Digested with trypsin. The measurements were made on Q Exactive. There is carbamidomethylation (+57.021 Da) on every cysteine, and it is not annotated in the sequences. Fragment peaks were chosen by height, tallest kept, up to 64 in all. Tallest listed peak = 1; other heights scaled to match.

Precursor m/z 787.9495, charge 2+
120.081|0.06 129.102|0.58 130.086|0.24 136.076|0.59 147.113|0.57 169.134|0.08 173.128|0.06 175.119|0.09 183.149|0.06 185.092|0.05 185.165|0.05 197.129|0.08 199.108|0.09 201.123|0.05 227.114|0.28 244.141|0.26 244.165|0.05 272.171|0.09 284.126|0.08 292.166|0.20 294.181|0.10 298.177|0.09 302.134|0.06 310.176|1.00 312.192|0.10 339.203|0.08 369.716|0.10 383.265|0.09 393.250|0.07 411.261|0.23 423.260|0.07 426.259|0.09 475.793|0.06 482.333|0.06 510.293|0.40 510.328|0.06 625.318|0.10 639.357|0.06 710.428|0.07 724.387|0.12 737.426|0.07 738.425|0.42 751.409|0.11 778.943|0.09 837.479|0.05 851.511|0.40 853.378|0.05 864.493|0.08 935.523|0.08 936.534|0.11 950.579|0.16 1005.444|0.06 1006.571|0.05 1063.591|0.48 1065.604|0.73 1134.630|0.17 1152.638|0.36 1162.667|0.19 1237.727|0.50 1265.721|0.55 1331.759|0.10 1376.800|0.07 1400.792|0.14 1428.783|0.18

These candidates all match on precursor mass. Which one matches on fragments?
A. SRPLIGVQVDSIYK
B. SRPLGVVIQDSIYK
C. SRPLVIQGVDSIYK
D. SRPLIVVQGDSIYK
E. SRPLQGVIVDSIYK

The peptide is SRPLQGVIVDSIYK (E). Matches (b and y ions) = 16 for A, 13 for B, 16 for C, 13 for D and 21 for E.

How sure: 99%
Explained peaks:
129.102: y1-H2O
130.086: y1-NH3
136.076: immonium Y
147.113: y1
173.128: internal SI-CO
201.123: internal SI
227.114: b2-NH3
244.141: b2
284.126: internal VDS-H2O
292.166: y2-H2O
302.134: internal VDS
310.176: y2
339.203: internal PLQ
369.716: b7++
423.260: y3
426.259: b8++
475.793: b9++
510.293: y4
625.318: y5
639.357: b6
710.428: a7
724.387: y6
738.425: b7
778.943: parent-H2O++
837.479: y7
851.511: b8
936.534: y8
950.579: b9
1065.604: b10
1134.630: b11-H2O
1152.638: b11
1237.727: a12
1265.721: b12
1331.759: y12
1400.792: a13
1428.783: b13